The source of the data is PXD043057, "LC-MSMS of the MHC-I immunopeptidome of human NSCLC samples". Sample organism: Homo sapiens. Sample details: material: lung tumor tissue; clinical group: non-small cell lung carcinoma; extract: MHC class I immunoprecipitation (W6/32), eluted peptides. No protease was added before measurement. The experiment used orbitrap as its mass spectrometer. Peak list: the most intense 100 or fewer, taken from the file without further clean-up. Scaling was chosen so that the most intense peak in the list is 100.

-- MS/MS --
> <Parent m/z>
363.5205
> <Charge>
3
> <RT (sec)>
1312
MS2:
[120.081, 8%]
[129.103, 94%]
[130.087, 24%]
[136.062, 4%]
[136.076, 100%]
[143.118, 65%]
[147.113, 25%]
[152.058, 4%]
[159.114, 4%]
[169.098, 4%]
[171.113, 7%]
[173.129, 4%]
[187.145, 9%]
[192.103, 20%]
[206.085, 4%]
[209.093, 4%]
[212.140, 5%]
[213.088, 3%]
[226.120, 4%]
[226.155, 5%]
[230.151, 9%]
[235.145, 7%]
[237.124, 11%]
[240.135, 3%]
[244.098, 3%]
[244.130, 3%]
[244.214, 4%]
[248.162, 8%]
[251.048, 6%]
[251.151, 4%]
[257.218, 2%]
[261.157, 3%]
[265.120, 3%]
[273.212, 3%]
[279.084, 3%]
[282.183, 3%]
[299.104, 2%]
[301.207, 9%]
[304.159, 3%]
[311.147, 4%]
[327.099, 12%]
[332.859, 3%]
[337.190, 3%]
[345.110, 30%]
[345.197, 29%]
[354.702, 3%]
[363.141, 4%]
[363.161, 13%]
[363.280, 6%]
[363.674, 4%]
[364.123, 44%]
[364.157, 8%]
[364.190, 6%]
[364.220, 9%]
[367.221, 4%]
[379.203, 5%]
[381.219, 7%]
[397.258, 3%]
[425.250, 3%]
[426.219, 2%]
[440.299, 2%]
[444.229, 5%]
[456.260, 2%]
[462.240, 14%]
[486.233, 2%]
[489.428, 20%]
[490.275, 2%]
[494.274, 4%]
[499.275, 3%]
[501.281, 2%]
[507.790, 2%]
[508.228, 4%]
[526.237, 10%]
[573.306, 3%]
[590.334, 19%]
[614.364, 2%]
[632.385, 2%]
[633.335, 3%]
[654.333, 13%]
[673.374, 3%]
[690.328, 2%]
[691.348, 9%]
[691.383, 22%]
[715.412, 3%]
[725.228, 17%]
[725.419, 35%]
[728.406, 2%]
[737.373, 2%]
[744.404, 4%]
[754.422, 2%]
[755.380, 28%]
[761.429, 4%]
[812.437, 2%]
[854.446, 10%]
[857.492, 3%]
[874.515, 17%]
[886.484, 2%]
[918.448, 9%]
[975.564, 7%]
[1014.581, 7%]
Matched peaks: [(129.103, "y1-18"), (130.087, "y1-17"), (136.076, "imm(Y)"), (143.118, "a2"), (147.113, "y1"), (171.113, "b2"), (230.151, "y2-18"), (248.162, "y2"), (364.190, "int(VYT)"), (379.203, "y3"), (462.240, "y4-64"), (508.228, "y4-18"), (526.237, "y4"), (590.334, "y5-64"), (654.333, "y5"), (691.383, "y6-64"), (737.373, "y6-18"), (755.380, "y6"), (854.446, "y7-64"), (918.448, "y7")]
Peptide: AVYTKM[Oxidation]MTK
Estimated probability: 98%
Mods: oxidation on M6
Theoretical neutral mass: 1087.5406 Da
Precursor mass error: -0.8 ppm
Explained intensity: 48%
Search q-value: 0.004
Taxon: Homo sapiens